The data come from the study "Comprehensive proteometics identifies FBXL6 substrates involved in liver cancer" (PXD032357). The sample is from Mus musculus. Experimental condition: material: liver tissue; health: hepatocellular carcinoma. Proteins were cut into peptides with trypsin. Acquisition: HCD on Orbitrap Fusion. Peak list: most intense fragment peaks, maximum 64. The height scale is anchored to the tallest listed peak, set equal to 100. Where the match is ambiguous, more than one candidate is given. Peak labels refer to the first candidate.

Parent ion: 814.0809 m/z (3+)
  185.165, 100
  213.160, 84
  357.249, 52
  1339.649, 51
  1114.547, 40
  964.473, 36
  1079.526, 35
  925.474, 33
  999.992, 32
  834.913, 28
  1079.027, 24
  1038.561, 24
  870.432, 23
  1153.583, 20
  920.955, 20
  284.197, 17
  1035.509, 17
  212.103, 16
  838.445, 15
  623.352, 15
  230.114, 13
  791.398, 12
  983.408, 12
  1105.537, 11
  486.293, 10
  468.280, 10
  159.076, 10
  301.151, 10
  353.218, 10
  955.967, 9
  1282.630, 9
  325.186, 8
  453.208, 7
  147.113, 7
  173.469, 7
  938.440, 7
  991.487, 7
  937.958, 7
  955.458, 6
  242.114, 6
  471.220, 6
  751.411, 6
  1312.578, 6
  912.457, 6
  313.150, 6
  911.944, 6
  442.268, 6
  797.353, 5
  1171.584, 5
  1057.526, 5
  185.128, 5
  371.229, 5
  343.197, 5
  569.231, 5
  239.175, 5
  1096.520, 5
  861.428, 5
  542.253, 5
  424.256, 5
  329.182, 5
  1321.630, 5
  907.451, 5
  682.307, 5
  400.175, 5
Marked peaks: 147.113 y1, 159.076 int. AS, 185.128 int. LA, 185.165 a2, 212.103 int. ASA-H2O, 213.160 b2, 230.114 int. ASA, 284.197 b3, 301.151 int. ASAA, 343.197 int. LASA, 353.218 b4-H2O, 357.249 y3, 371.229 b4, 424.256 b5-H2O, 442.268 b5, 468.280 y4-H2O, 486.293 y4, 623.352 y5, 751.411 y6, 791.398 y13 2+, 834.913 y14 2+, 838.445 y7, 861.428 y15-H2O 2+, 870.432 y15 2+, 911.944 y16-H2O 2+, 920.955 y16 2+, 925.474 y8, 955.458 y17-H2O 2+, 955.967 y17-NH3 2+, 964.473 y17 2+, 991.487 y18-NH3 2+, 999.992 y18 2+, 1035.509 y19 2+, 1038.561 y9, 1079.027 y20 2+, 1079.526 y20 2+ isotope, 1105.537 y21-H2O 2+, 1114.547 y21 2+, 1153.583 y10, 1282.630 y11, 1321.630 y12-H2O, 1339.649 y12
Sequences that fit: {"VLASAASTASK[GG]GEDLSSQHEPLK": "secure, 99%"}
PTMs: a diglycine remnant of ubiquitin on K11
Elemental formula: C102H170N30O39
Calculated mass: 2439.2241 Da
Intensity explained: 87%
Bonds covered: 20 of 22
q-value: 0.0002
From protein: Solute carrier organic anion transporter family member 2B1 (Slco2b1, Q8BXB6)
Protein's organism: Mus musculus
Neutral mass: 2439.221 Da